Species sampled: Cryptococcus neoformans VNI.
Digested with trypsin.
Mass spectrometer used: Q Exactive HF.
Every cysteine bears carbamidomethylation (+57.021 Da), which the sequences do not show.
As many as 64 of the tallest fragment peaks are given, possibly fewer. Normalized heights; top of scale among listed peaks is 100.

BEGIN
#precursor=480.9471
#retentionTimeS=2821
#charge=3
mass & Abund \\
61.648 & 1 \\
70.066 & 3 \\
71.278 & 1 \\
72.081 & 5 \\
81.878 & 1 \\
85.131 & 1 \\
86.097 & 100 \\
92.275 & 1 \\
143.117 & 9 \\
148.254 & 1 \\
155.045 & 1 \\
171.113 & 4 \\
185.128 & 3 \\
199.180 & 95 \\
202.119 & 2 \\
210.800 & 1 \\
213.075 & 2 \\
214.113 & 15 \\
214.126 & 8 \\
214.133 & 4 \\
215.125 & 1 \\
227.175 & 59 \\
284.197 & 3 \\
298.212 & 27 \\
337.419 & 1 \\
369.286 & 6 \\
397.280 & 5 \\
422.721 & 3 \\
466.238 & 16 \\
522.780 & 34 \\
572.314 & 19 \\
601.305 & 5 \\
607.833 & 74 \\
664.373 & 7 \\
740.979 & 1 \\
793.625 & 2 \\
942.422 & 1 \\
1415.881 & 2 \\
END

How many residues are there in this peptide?
14 amino acid residues.

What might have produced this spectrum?
LLAVISSRPGQSGR (99%)

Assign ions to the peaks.
86.097 → Imm-L/I
199.180 → a2
607.833 → y12²⁺
227.175 → b2
522.780 → y10²⁺
298.212 → b3
572.314 → y11²⁺
466.238 → y9²⁺
143.117 → int AV-CO
664.373 → y13²⁺
369.286 → a4
397.280 → b4
72.081 → Imm-V
601.305 → y6
171.113 → int AV
284.197 → int LAV
185.128 → int LA
70.066 → Imm-P
422.721 → y8²⁺

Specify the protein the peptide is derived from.
40S ribosomal protein S8 (CNAG_03198, J9VXL7), residues 168 to 181.

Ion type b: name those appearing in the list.
b2, b3 and b4.